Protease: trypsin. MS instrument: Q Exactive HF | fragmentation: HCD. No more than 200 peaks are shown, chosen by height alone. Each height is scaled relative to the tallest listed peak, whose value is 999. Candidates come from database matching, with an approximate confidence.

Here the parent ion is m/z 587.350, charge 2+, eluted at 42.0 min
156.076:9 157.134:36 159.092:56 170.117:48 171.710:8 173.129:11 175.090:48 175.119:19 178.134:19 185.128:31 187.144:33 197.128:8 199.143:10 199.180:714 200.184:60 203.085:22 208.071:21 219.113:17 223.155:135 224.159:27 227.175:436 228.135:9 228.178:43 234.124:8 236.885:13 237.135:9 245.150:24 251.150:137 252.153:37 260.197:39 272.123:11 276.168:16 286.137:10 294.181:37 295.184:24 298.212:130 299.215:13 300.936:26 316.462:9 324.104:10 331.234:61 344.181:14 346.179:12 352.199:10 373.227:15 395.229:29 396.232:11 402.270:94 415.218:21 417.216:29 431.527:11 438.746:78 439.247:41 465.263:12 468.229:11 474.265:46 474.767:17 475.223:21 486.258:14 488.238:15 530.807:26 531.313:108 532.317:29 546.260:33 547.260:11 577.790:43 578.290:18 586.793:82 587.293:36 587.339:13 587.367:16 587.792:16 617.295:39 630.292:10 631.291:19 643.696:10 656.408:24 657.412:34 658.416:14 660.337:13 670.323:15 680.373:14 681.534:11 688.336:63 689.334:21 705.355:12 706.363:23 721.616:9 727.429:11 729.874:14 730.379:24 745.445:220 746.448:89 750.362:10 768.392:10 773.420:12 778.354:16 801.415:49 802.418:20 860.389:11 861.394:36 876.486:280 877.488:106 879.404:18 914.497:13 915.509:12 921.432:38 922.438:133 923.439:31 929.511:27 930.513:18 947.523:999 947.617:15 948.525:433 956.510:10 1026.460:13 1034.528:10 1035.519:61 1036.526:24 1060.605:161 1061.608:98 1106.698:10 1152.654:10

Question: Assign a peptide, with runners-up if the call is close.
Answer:
* ILAMK(hib)EAALK - probable, 90%

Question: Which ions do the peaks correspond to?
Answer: 947.523 -> y8, 199.180 -> a2, 227.175 -> b2, 948.525 -> y8 13C, 876.486 -> y7, 745.445 -> y6, 1060.605 -> y9, 298.212 -> b3, 531.313 -> y5, 877.488 -> y7 13C, 1061.608 -> y9 13C, 402.270 -> y4, 746.448 -> y6 13C, 438.746 -> y7^2+, 331.234 -> y3, 200.184 -> a2 13C, 175.090 -> int(AM-CO), 474.265 -> y8^2+, 228.178 -> b2 13C, 439.247 -> y7^2+ 13C, 260.197 -> y2, 157.134 -> int(LA-CO), 546.260 -> int(AMK(hib)E), 185.128 -> int(LA), 417.216 -> int(AMK(hib)), 532.317 -> y5 13C, 929.511 -> y8-H2O, 530.807 -> y9^2+, 203.085 -> int(AM), 415.218 -> int(K(hib)EA), 475.223 -> int(MK(hib)E), 930.513 -> y8-H2O 13C, 474.767 -> y8^2+ 13C, 373.227 -> y6^2+, 486.258 -> int(K(hib)EAA), 344.181 -> int(K(hib)E), 299.215 -> b3 13C, 914.497 -> b8, 465.263 -> y8-H2O^2+, 346.179 -> int(MK(hib)), 272.123 -> int(EAA), 547.260 -> int(AMK(hib)E) 13C, 727.429 -> y6-H2O

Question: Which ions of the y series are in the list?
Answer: y2, y3, y4, y5, y6, y7, y8 and y9.

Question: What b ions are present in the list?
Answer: b2, b3 and b8.